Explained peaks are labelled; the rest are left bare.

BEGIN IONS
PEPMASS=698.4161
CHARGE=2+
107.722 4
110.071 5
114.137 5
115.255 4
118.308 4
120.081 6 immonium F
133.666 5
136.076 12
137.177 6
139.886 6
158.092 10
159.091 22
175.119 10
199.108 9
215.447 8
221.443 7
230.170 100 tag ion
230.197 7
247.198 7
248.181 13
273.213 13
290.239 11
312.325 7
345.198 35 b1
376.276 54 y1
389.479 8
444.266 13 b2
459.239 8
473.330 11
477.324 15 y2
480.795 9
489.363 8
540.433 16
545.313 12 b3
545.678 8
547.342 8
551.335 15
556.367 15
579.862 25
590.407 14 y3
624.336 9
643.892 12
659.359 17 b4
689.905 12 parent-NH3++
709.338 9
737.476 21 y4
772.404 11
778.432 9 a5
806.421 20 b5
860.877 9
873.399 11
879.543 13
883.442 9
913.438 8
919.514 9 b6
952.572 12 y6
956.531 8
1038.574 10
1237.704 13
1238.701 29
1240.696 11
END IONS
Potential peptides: {"[TMT6plex]-DVTNFLTK[TMT6plex]": "confident"}
Modified residues: a TMT 6/10/11-plex tag on the N-terminus and a TMT 6/10/11-plex tag on K8
Elemental formula: C58[13C]8H108N12[15N]2O18
Monoisotopic mass: 1394.8175 Da
Error: +0.1 ppm
Intensity explained: 43%
Bond coverage: 7 of 7
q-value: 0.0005
Neutral mass: 1394.818 Da
Residues whose order the peaks leave open: none

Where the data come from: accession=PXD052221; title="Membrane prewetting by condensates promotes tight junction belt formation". Species: Canis lupus familiaris. Sample details: strain: MDCK-II. Digestion enzyme: trypsin. For these measurements the instrument was Orbitrap Fusion Lumos.